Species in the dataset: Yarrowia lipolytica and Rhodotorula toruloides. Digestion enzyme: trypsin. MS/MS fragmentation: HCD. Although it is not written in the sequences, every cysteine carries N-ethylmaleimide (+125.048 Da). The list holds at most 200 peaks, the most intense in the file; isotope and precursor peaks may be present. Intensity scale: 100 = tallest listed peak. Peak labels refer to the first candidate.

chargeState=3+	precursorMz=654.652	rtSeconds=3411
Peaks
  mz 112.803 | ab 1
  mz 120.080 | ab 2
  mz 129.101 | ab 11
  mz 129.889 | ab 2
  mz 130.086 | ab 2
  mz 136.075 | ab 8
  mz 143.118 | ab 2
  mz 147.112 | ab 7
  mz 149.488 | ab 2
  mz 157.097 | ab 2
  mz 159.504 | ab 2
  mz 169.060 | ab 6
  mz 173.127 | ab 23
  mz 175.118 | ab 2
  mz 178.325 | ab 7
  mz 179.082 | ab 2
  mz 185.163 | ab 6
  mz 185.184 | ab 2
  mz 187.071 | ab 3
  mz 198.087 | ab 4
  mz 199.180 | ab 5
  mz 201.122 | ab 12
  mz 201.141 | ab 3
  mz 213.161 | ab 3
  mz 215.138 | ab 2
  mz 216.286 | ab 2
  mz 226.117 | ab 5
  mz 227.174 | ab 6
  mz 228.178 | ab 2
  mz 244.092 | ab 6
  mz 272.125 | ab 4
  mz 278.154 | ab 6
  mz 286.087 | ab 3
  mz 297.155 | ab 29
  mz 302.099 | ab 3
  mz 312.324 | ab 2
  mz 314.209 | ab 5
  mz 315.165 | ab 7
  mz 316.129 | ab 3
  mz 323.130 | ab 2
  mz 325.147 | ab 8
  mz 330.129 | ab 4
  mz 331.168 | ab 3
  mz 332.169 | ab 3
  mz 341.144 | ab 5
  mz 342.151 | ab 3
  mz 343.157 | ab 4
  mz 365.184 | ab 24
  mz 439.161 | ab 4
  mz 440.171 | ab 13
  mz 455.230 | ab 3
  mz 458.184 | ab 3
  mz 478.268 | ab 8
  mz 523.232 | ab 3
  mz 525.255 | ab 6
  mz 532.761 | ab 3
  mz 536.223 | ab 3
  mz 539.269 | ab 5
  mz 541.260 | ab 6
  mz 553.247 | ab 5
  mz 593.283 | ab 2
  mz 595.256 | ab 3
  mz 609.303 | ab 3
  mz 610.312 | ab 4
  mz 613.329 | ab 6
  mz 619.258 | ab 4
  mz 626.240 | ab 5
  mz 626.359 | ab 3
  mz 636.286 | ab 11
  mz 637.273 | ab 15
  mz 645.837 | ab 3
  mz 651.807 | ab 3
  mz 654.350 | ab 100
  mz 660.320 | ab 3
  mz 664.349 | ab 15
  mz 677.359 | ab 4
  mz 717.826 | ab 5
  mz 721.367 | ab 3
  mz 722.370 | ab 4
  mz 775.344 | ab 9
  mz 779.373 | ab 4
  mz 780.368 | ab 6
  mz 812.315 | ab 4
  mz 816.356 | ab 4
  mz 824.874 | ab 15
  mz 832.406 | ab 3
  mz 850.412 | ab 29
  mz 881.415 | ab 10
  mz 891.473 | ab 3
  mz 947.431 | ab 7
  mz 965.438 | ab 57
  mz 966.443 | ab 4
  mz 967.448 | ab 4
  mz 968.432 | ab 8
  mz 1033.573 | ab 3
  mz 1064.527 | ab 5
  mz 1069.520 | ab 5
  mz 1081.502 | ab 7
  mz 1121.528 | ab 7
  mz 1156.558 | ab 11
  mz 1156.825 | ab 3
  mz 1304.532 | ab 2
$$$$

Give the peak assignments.
y1 = 147.112 | y5 = 613.329 | y9 = 1069.520 | y10 = 1156.558 | y11^2+ = 660.320 | y12^2+ = 717.826 | y13^2+ = 775.344 | y14^2+ = 824.874 | y15^2+ = 881.415 | b2 = 201.122 | b3 = 314.209 | y1-H2O = 129.101 | y1-NH3 = 130.086 | y11-NH3^2+ = 651.807 | y14-NH3^2+ = 816.356 | a2 = 173.127 | int. VDD = 330.129 | int. NLD = 343.157 | immonium Y = 136.075

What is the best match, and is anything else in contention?
1. SLIVDDYSDNNLDTLHK: 99%

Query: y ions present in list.
y1, y5, y9, y10, y11, y12, y13, y14 and y15.

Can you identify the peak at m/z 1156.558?
The ion y10 accounts for m/z 1156.558: the last 10 residues (SDNNLDTLHK), charge 1+.

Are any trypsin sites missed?
No missed cleavages.

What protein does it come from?
chitin synthase (FGENESH: predicted gene_1.126, A0A0K3C723, Rhodotorula toruloides), residues 1633 to 1649 (not unique: other genes encoding it, 1).